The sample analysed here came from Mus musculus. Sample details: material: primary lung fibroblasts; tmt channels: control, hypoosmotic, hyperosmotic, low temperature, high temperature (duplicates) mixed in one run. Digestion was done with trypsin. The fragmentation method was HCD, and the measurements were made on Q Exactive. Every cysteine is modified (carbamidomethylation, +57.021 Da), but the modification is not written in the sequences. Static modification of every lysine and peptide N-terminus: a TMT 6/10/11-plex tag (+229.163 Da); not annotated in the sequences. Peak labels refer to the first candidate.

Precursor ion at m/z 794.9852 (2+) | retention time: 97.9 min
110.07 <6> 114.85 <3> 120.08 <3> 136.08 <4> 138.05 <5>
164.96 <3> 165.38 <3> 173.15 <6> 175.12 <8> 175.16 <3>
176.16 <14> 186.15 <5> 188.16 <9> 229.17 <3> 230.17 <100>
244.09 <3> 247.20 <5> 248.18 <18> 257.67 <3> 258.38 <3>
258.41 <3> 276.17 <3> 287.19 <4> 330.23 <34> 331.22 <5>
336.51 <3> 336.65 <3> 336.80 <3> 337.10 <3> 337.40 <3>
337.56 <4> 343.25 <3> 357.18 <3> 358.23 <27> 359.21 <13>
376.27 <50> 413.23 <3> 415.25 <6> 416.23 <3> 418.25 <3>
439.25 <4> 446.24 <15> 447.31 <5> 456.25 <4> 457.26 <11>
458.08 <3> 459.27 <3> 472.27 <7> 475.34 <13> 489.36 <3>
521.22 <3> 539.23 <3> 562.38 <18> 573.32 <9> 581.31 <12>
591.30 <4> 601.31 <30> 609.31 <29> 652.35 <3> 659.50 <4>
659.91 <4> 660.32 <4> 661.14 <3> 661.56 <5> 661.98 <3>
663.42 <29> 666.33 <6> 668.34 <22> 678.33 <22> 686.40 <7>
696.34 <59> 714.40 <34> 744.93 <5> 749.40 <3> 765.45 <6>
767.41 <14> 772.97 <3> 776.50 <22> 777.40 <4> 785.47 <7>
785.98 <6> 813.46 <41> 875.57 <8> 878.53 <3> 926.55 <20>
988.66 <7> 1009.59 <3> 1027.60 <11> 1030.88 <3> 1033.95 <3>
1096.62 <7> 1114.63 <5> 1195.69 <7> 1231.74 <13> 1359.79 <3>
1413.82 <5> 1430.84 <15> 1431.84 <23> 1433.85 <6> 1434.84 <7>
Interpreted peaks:
376.27,y1
475.34,y2
562.38,y3
663.42,y4
776.50,y5
875.57,y6
988.66,y7
1231.74,y10
358.23,b1
415.25,b2
472.27,b3
601.31,b4
714.40,b5
813.46,b6
926.55,b7
1027.60,b8
1114.63,b9
1009.59,b8-H2O
1096.62,b9-H2O
1195.69,b10-H2O
330.23,a1
573.32,a4
686.40,a5
785.47,a6
785.98,precursor-H2O(2+)
244.09,int GGE
357.18,int GGEL
230.17,whole tag
Sequence: QGGELVITSVK
Posterior probability: 99%
Modified residues: only the fixed ones
Error: -2.7 ppm
Share of listed intensity explained: 52%
Bond coverage: 10 of 10
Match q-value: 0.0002
Measured neutral mass: 1587.956 Da
Order not fixed by the main ion series: none